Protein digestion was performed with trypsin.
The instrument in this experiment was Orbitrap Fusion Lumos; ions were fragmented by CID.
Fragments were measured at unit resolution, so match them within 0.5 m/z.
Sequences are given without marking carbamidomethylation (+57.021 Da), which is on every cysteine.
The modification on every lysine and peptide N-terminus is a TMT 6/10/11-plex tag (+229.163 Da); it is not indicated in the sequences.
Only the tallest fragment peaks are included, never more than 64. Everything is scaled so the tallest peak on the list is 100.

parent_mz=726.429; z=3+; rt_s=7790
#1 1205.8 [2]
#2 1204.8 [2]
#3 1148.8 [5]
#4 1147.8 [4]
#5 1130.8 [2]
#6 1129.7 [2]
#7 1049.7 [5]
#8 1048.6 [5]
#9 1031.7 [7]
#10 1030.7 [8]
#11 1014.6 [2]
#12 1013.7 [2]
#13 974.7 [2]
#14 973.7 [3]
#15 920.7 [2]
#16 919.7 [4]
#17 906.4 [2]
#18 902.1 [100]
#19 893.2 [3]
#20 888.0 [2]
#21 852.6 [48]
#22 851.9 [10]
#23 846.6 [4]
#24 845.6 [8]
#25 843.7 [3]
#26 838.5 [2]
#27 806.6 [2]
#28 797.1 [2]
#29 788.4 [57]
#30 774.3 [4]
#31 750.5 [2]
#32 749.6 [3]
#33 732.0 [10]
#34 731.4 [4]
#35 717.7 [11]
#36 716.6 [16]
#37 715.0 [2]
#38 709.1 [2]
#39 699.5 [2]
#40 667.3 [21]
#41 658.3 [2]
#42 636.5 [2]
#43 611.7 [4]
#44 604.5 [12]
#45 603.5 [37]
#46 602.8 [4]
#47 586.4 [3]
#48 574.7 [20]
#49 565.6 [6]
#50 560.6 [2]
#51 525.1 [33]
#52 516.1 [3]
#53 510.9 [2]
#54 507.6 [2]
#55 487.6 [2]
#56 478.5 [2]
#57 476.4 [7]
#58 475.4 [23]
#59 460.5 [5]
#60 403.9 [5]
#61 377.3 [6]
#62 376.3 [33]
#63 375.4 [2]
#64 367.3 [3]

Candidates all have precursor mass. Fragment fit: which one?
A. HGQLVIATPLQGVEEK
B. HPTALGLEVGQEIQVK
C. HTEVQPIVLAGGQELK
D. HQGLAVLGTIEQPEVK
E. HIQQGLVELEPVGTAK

The answer is B. b and y ion matches: 7 for A, 31 for B, 4 for C, 7 for D and 5 for E.

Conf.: 0.99
Annotation: 788.4 b13^2 or b6-H2O | 603.5 y3 | 376.3 y1 | 525.1 b8^2 | 475.4 y2 | 667.3 b11^2 | 574.7 b9^2 | 716.6 y4 | 604.5 y3 iso1 | 851.9 b14^2 | 845.6 y5 | 476.4 y2 iso1 | 377.3 y1 iso1 | 403.9 b6^2 | 460.5 b7^2 | 1048.6 b8 | 602.8 b10^2 | 846.6 y5 iso1 | 1147.8 b9 | 919.7 b7 | 749.6 b5 | 973.7 y6 | 367.3 b1 | 586.4 y3-NH3 | 920.7 b7 iso1 | 974.7 y6 iso1 | 1013.7 y7-NH3 | 806.6 b6 | 636.5 b4 | 1014.6 y7-NH3 iso1 | 750.5 b5 iso1